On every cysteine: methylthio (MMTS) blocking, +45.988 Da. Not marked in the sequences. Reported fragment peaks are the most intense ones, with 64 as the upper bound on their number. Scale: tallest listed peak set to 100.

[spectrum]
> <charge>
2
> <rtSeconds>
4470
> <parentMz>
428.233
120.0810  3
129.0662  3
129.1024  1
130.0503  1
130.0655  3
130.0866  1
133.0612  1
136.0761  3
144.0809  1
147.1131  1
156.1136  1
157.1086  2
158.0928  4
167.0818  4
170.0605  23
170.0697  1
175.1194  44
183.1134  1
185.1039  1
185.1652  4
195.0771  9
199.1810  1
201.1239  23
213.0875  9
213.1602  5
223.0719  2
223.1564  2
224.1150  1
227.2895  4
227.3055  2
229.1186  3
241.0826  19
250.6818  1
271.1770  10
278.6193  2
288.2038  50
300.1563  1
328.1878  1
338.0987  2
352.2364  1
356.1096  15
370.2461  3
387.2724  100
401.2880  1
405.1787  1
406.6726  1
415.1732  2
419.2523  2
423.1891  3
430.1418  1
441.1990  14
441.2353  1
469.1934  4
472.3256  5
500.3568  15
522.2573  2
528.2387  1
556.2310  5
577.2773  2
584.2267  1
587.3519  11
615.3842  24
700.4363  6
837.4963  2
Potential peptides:
#1 [-17.0265]-QEDIVLR, probability 99%
Elemental formula: C37H62N10O13; Bonds covered: 5 of 6; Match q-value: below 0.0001; Stretches of unproven order: Q1-E2
Peak identities: y1 at 175.1194, y2 at 288.2038, y3 at 387.2724, y4 at 500.3568, y4^2 at 250.6818, y5 at 615.3842, b2 at 241.0826, b3 at 356.1096, b4 at 469.1934, y1-H2O at 157.1086, y1-NH3 at 158.0928, y2-NH3 at 271.1770, y3-NH3 at 370.2461, b2-H2O at 223.0719, b3-H2O at 338.0987, a2 at 213.0875, a4 at 441.1990, int IV-CO at 185.1652, int DI-CO at 201.1239, int IV at 213.1602, int DI at 229.1186, int DIV at 328.1878

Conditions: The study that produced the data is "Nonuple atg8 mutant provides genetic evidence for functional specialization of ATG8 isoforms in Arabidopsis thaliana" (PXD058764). Sample: Arabidopsis thaliana. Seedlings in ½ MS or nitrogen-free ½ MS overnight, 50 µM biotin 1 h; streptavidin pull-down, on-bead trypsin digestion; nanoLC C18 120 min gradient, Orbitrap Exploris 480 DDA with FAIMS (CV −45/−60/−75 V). Sample details: strain: Col-0; material: seedlings, 7-day-old; extract: streptavidin pull-down of biotinylated proteins, on-bead trypsin digest. The enzyme used for digestion was trypsin. Precursors were fragmented using HCD; instrument: Orbitrap Exploris 480.